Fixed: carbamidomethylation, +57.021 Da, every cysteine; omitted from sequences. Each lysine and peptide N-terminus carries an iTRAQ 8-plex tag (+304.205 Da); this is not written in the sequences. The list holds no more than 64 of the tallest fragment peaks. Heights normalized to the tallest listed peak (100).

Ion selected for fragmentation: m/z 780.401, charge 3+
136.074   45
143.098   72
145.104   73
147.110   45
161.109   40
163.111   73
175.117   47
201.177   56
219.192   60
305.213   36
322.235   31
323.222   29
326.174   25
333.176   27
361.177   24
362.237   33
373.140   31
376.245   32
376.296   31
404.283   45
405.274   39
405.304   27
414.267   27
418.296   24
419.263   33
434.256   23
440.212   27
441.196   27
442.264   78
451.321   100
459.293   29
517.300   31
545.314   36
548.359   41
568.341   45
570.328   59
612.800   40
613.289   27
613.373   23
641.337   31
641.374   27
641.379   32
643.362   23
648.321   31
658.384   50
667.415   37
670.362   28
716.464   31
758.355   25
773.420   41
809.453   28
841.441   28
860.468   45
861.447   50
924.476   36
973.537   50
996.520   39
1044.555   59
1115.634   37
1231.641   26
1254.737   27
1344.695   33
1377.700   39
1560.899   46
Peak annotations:
m/z 175.117: y1 +R
m/z 545.314: y4 +QLE
m/z 658.384: y5 +L
m/z 773.420: y6 +D
m/z 973.537: y8 +LS
m/z 1044.555: y9 +A
m/z 1344.695: y12 +NDA
m/z 442.264: b1 +H
m/z 570.328: b2 +Q
m/z 641.374: b3 +A
m/z 809.453: b5 +PA
m/z 924.476: b6 +D
m/z 612.800: b9^2 +AND
m/z 648.321: b10^2 +A
m/z 613.373: a3
m/z 305.213: cleaved tag
Candidate peptides:
* HQAPADANDAALSDLQLER - 50%
* HQAPADANDAAISDLQLER - 50%
These differ only by I and L, which have the same mass.
Precursor neutral mass: 2338.181 Da

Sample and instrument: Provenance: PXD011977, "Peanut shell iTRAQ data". Organism of origin: Arachis hypogaea. Sample details: run type: fraction series; material: shell; extract: high-pH reversed-phase peptide fraction; itraq channels: mixed treatment conditions. The digesting enzyme was trypsin. Measurements were performed with TripleTOF 5600 as the instrument.